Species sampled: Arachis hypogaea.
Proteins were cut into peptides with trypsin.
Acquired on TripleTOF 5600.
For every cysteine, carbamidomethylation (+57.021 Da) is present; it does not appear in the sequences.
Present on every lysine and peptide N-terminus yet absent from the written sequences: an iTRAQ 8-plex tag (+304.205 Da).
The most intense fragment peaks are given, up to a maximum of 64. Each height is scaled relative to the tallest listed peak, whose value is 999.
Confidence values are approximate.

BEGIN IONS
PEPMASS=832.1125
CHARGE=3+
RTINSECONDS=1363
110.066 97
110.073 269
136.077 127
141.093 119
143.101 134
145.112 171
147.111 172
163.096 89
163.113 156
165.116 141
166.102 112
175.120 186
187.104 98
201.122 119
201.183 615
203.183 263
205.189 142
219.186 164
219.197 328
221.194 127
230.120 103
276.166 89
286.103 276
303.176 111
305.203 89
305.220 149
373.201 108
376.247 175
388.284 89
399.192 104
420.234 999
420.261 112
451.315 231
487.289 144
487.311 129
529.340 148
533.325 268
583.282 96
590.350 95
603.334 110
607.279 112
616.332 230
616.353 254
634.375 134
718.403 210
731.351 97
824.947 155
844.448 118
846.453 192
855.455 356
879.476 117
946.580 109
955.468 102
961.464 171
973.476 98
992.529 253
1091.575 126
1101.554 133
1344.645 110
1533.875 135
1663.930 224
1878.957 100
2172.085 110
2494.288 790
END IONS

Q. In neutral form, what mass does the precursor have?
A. The value is 2493.316 Da, the product of (m/z − 1.00728) and 3.

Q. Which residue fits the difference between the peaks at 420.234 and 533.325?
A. Here the gap is 113.091, a match for leucine or isoleucine (L/I) with its residue mass of 113.084.

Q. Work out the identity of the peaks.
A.
* 175.12 = y_1
* 303.18 = y_2
* 420.23 = b_1
* 533.33 = b_2
* 616.33 = y_5
* 616.35 = b_3-H2O
* 634.38 = b_3
* 824.95 = y_11^2+
* 844.45 = y_7
* 846.45 = b_5
* 955.47 = y_8-H2O
* 961.46 = b_6
* 973.48 = y_8
* 1101.55 = y_9
* 1533.88 = y_10
* 1878.96 = b_11

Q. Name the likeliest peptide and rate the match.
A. DITPDDKQELDEALQR [very high]

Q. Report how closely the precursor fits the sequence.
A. A theoretical m/z of 832.1130 puts the error at -0.6 ppm.

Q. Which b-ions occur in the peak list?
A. b1, b2, b3, b5, b6 and b11.